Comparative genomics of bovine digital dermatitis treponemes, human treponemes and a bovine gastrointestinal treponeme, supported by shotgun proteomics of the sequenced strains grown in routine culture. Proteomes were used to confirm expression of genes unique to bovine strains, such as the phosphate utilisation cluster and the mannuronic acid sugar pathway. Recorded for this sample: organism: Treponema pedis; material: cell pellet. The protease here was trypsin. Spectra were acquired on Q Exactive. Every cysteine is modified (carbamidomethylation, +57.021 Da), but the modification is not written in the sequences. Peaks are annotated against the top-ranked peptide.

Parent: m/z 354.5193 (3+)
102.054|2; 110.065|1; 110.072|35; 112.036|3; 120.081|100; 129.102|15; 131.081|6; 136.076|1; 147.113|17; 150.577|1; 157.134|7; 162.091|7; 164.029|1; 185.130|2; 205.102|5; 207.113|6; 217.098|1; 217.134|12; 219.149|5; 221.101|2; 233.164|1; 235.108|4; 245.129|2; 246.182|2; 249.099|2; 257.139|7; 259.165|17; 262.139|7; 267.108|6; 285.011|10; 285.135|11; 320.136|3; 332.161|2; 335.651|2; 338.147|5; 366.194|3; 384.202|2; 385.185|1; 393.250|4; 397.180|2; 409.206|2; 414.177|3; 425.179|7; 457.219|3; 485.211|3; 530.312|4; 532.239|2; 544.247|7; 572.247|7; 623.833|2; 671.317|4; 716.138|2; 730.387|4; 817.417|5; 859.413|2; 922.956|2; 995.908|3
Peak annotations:
m/z 147.113: y(1)
m/z 246.182: y(2)
m/z 393.250: y(3)
m/z 530.312: y(4)
m/z 730.387: y(6)
m/z 817.417: y(7)
m/z 245.129: b(2)
m/z 332.161: b(3)
m/z 532.239: b(5)
m/z 129.102: y(1)-H2O
m/z 385.185: b(4)-H2O
m/z 217.134: a(2)
m/z 207.113: internal FS-CO
m/z 217.098: internal FS-H2O
m/z 235.108: internal FS
m/z 249.099: internal EH-H2O
m/z 257.139: internal HF-CO
m/z 267.108: internal EH
m/z 285.135: internal HF
m/z 320.136: internal AEH-H2O
m/z 338.147: internal AEH
m/z 384.202: internal HFV
m/z 414.177: internal EHF
m/z 425.179: internal SAEH
m/z 485.211: internal AEHF
m/z 102.054: immonium E
m/z 110.072: immonium H
m/z 120.081: immonium F
Candidate peptides:
1. PFSAEHFVK (highly likely)
Modified residues: none | Formula: C51H72N12O13 | Precursor mass error: +1.8 ppm | Residues the ladder does not order: P1-F2, A4-E5